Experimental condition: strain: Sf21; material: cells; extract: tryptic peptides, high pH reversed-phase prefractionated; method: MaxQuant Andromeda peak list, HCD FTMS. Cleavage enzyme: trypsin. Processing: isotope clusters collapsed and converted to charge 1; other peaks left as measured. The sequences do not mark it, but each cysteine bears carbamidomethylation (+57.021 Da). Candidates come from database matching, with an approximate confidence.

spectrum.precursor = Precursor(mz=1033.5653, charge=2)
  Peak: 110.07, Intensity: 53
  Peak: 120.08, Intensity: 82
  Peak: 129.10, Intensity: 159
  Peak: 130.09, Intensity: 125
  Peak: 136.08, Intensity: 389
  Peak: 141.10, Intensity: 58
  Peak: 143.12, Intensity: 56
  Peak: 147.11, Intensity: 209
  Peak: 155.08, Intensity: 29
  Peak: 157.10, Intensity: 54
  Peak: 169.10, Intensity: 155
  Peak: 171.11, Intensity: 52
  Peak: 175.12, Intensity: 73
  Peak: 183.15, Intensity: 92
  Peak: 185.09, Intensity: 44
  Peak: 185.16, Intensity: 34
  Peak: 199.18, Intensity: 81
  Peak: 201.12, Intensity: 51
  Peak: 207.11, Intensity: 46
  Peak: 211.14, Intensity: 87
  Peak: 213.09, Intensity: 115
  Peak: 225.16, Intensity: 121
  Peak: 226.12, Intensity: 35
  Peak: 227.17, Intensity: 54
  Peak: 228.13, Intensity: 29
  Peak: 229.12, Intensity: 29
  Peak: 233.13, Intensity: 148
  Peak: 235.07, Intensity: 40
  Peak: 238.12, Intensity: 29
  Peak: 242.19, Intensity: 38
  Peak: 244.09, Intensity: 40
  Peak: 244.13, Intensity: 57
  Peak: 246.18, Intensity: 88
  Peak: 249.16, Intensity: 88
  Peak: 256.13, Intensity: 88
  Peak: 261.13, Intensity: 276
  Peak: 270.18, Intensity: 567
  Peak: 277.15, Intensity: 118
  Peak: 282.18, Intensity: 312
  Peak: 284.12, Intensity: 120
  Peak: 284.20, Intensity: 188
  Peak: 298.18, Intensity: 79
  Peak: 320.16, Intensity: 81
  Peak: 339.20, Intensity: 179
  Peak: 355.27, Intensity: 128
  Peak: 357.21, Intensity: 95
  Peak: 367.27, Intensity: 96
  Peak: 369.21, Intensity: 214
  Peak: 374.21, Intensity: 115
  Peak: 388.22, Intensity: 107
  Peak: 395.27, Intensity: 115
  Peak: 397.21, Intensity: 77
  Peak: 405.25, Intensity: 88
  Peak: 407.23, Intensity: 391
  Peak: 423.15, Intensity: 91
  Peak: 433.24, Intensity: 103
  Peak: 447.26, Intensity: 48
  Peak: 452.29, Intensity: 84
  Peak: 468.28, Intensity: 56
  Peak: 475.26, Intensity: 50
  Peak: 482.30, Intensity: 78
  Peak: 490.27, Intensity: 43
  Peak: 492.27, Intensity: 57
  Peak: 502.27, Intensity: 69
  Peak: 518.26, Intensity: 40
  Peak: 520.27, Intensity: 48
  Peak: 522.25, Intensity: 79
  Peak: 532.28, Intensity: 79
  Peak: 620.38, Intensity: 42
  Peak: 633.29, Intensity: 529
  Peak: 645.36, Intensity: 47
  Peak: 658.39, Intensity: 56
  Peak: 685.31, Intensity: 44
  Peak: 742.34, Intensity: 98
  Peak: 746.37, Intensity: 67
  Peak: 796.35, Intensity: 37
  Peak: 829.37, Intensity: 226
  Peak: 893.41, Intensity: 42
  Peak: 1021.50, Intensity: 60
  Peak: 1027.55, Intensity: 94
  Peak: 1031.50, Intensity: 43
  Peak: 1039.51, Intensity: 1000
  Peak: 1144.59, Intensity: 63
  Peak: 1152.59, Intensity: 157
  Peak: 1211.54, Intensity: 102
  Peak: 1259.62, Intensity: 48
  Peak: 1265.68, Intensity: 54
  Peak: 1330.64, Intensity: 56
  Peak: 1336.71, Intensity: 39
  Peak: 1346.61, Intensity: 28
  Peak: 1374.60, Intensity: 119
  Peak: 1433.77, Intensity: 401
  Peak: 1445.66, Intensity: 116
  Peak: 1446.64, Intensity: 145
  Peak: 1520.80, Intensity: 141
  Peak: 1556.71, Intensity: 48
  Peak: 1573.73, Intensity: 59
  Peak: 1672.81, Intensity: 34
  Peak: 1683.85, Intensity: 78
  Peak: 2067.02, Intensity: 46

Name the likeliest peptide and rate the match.
VGIIYSPALIPISGYDPYK
Assignment confidence: 0.99

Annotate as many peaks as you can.
a2 at 129.10 | y1-NH3 at 130.09 | imm. Y at 136.08 | y1 at 147.11 | b2 at 157.10 | int SPA-H2O at 238.12 | a3 at 242.19 | int SPA at 256.13 | b3 at 270.18 | int PAL at 282.18 | int GII at 284.20 | int PIS at 298.18 | int SPAL at 369.21 | int PALI at 395.27 | y3 at 407.23 | int SGYD at 423.15 | int GIIY at 447.26 | int PISGY at 518.26 | y4 at 522.25 | int PISGYD at 633.29 | y5 at 685.31 | y6 at 742.34 | y7 at 829.37 | y9-H2O at 1021.50 | y9 at 1039.51 | y10 at 1152.59 | y11 at 1265.68 | y12 at 1336.71 | y13 at 1433.77 | y14 at 1520.80 | y15 at 1683.85

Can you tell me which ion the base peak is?
Peak m/z 1039.51 -> y9: the last 9 residues (PISGYDPYK), charge 1+.

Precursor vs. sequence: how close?
The calculated m/z is 1033.5641, so the error is +1.2 ppm.